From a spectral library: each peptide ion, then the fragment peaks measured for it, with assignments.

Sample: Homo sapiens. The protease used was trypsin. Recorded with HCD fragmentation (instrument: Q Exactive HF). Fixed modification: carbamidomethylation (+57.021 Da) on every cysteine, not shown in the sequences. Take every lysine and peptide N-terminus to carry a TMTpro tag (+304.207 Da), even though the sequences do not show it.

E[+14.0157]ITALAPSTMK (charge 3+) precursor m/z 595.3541
104.053 3 immonium M
110.072 10
120.081 10
139.087 2
141.102 4 int. AP-28
157.097 15 int. PS-28
167.082 11 int. PS-18
169.098 2 int. AP
185.092 13 int. PS
189.087 2 int. ST
230.170 9
233.181 5
250.119 4
250.152 2
259.108 5
268.129 16 int. PST-18
277.119 5
286.140 4 int. PST
305.214 13 intact tag
311.682 3
322.701 23
331.706 5
358.219 17
388.288 4
390.304 3
417.295 3
418.299 10
420.278 2 a1
434.249 5 y5^2+
448.273 33 b1
450.318 3
451.320 58 y1
468.279 3
530.380 3
531.384 8
533.362 4 a2
561.357 23 b2
582.361 35 y2
618.375 2
644.394 31 b3-18
653.391 3
660.455 5
661.462 12
662.405 31 b3
665.396 4 y3-18
683.408 26 y3
689.414 4
693.393 2
705.447 7 a4
715.432 16 b4-18
732.442 4
733.442 100 b4
752.423 3 y4-18
770.440 28 y4
774.543 6
780.424 4
800.459 5
818.531 4 a5
846.526 34 b5
867.494 32 y5
917.564 19 b6
938.534 2 y6
1030.693 5
1036.717 3
Assignment confidence: very likely, 90%

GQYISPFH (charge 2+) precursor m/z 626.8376
101.072 2 immonium Q
110.072 46 immonium H
120.081 6 immonium F
136.076 10 immonium Y
156.077 100 y1
157.097 1 int. SP-28
174.055 2
175.119 2
179.170 1
183.113 1 int. IS-18
185.092 2 int. SP
201.124 1 int. IS
217.134 5 int. PF-28
230.171 6
232.177 1
233.181 4
243.218 1
245.129 2 int. PF
285.135 3 y2-18
303.145 10 y2
305.215 7 intact tag
313.130 3
323.225 4
346.177 1
362.236 4 b1
382.190 2 y6^2+
388.288 1
390.303 2
399.210 1
400.198 15 y3
418.234 2
418.299 6
427.241 3
451.321 6
452.284 2
461.304 1
462.300 3 a2
469.219 2 y4-18
487.231 7 y4
489.336 4
490.295 24 b2
532.342 1
548.375 3
581.316 2
617.397 2
653.359 36 b3
738.450 6 a4
765.454 1
766.444 17 b4
809.485 1
823.468 1
825.481 3 a5
835.464 10 b5-18
853.476 18 b5
1069.603 3
1092.529 2
1092.669 2
1093.658 1
1097.586 3
1097.724 1
1098.562 2
1098.710 2
Assignment confidence: near certain, 99%

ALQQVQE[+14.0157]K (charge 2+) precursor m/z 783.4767
147.076 8
166.097 8
179.170 9
195.113 16
230.170 34
232.177 9
233.181 38
244.129 55
305.215 57 intact tag
341.182 84
348.257 9 a1
376.252 33 b1
388.288 39
390.304 12
404.283 6
418.299 28
438.235 100
451.320 37 y1
489.336 13 b2
510.267 6
522.358 6
532.342 22
550.360 9
550.861 12
564.358 29
564.860 70
591.392 6
594.379 12 y2
612.883 10
613.386 26
617.395 18 b3
647.915 11
667.411 12
695.406 17
696.407 18
705.411 6 y3-17
710.414 8
711.420 8
712.432 15
722.434 14 y3
745.454 21 b4
751.439 6
774.968 12 parent-17^2+
821.503 11 y4
839.497 8
844.524 15 b5
871.540 6
895.513 6
949.564 9 y5
966.573 10
967.575 35
972.587 21 b6
1099.722 8
1100.721 16
1127.707 17
1128.712 37
1387.792 7
1388.796 10
1404.822 31
1405.821 60
1409.816 8
1410.839 19
1411.833 33
1413.803 6
Assignment confidence: very likely, 90%

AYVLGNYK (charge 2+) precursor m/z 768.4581
110.072 26
136.076 15 immonium Y
173.150 8
179.170 11
230.171 56
232.177 8
233.181 53
305.215 67 intact tag
348.257 27 a1
376.252 94 b1
388.288 17
390.304 13
418.299 33
440.284 13
451.321 84 y1
468.279 28
511.321 18 a2
539.316 100 b2
546.357 8
548.374 47
598.389 12
610.390 21 a3
614.384 33 y2
617.396 14
625.312 7
631.341 11
638.385 99 b3
688.363 6
728.428 23 y3
736.448 22
738.397 6
748.490 7
749.493 8
751.469 54 b4
759.945 9 parent-17^2+
775.397 11
780.458 10
785.449 79 y4
808.490 16 b5
842.462 8
898.534 50 y5
905.508 9 b6-17
922.534 28 b6
938.461 8
954.514 8
971.518 7
989.529 9
997.601 20 y6
1068.572 10 b7-17
1085.614 12
1119.596 7
1160.667 19 y7
1231.719 7
1232.711 8
1316.771 6
1317.771 11
1357.753 10
1358.748 10
1363.769 9
1374.776 42
1375.774 91
1379.787 15
1380.791 44
1381.790 67
Assignment confidence: near certain, 99%